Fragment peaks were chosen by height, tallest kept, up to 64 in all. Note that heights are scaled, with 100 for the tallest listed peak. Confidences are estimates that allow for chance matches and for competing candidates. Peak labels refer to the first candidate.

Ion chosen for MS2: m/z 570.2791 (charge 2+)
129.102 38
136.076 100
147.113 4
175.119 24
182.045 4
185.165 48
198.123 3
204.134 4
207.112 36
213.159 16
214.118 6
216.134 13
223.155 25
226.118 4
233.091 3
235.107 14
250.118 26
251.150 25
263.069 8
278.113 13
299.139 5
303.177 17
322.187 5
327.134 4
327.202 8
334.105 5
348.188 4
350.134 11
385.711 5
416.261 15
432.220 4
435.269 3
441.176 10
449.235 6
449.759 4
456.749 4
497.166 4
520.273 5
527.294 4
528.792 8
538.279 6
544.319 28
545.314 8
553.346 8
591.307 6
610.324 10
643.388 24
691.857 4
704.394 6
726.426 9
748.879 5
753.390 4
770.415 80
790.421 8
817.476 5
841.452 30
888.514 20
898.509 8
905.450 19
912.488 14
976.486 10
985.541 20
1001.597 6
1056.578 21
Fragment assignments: y1 +R 175.119, y3 +GA 303.177, y4 +I 416.261, y5 +Q 544.319, y6 +V 643.388, y7 +M[Oxidation] 790.421, y8 +D 905.450, y9 +A 976.486, b2 +YA 235.107, b3 +D 350.134, b4 +M[Oxidation] 497.166, y5-17 527.294, y7-64 726.426, y8-64 841.452, y9-64 912.488, a2 207.112, precursor-64^2 538.279, ADM[Oxidation] internal 334.105, imm Y 136.076
Top candidate: YADM[Oxidation]VQIGAR
Estimated probability: 99%
Modified residues: oxidation on M4
Theoretical neutral mass: 1138.5441 Da
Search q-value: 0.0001
Observed mass: 1138.544 Da
Order not fixed by the main ion series: G8-A9
Likely also present: HLAILAATGSGK (2+), giving y1 147.113, y2 204.134, b2 251.150, b3 322.187, y4 348.188, b4 435.269, y5 449.235, y6 520.273, y7 591.307, y8 704.394, y9 817.476, y10 888.514, y11 1001.597

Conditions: Sample conditions: organism: Metallosphaera javensis; material: whole cells; treatment: none (host monoculture). The enzyme used for digestion was trypsin. The instrument was Orbitrap Exploris 480, and the fragmentation method was HCD.